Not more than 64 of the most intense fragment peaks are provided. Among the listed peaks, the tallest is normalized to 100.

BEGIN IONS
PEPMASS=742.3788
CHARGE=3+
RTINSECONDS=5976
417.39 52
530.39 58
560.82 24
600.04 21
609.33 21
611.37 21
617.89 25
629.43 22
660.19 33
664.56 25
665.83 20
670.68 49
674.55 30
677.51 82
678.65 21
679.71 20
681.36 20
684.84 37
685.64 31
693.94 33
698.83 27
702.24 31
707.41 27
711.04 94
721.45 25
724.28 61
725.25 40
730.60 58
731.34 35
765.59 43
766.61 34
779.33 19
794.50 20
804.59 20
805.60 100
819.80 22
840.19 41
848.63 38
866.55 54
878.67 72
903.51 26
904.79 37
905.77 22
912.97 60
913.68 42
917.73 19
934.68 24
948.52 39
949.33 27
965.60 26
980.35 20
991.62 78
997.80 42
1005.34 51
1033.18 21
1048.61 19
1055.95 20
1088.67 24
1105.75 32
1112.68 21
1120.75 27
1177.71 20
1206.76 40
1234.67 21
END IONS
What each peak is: no assignments
Best hit: no peptide assigned

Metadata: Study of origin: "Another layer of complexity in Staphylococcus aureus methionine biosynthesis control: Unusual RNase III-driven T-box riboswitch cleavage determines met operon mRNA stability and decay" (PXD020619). The origin of the sample is Staphylococcus aureus subsp. aureus str. Newman. The study examines how a T-box riboswitch and RNase III/RNase J-mediated RNA decay control the methionine biosynthesis operon metICFE-mdh in Staphylococcus aureus. For proteomics, bacteria grown in chemically defined medium without methionine were given methionine and sampled over time, both for label-free protein quantification and for protein half-life determination by a SILAC-style heavy/light arginine and lysine medium switch. The proteins underwent trypsin digestion. Frag. method: CID. Expect fragment mass errors of up to 0.5 m/z.